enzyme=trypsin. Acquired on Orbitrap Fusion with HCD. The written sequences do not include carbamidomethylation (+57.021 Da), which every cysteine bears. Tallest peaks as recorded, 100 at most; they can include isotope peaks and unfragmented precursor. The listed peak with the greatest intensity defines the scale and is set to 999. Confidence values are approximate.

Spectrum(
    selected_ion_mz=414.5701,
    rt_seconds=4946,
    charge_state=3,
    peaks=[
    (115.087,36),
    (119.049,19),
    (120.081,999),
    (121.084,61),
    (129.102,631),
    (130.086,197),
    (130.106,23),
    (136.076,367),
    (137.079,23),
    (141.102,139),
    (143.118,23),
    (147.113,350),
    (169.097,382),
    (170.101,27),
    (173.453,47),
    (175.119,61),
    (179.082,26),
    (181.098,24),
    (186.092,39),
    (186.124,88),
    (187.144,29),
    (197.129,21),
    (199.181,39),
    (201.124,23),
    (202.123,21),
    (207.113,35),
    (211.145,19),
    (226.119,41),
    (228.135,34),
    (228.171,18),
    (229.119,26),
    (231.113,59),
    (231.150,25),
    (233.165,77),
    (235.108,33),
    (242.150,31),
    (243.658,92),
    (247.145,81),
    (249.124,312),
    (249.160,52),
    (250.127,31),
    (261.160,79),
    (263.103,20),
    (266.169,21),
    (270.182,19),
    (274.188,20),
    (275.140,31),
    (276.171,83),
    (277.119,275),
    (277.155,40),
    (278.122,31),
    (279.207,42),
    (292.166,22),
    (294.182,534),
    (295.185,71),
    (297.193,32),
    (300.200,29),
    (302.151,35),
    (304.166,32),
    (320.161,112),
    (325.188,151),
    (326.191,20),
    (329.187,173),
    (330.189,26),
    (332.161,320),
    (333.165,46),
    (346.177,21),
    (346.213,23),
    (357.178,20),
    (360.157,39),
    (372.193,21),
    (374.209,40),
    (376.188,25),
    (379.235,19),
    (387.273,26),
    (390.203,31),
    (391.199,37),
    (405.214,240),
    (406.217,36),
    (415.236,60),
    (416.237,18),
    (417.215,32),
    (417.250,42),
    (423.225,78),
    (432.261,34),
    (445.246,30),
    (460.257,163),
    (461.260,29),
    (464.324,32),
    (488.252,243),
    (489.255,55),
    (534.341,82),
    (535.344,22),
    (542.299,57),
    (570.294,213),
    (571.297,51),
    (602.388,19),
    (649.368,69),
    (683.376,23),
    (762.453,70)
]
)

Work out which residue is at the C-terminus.
K, lysine.

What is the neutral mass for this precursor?
1240.688 Da, obtained as 3 × (m/z − 1.00728).

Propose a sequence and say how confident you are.
VKPAYIFEFK, secure

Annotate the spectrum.
120.081 → imm. F
121.084 → imm. F iso1
129.102 → y1-H2O
130.086 → y1-NH3
130.106 → y1-H2O iso1
136.076 → imm. Y
137.079 → imm. Y iso1
147.113 → y1
211.145 → b2-NH3
228.171 → b2
276.171 → y2-H2O
277.155 → y2-NH3
294.182 → y2
295.185 → y2 iso1
297.193 → int(KPA)
332.161 → int(PAY)
333.165 → int(PAY) iso1
372.193 → int(IFE-H2O)
379.235 → b4-NH3
390.203 → int(IFE)
405.214 → y3-H2O
406.217 → y3-H2O iso1
423.225 → y3
445.246 → int(PAYI)
460.257 → int(KPAY)
461.260 → int(KPAY) iso1
542.299 → b5-NH3
570.294 → y4
571.297 → y4 iso1
683.376 → y5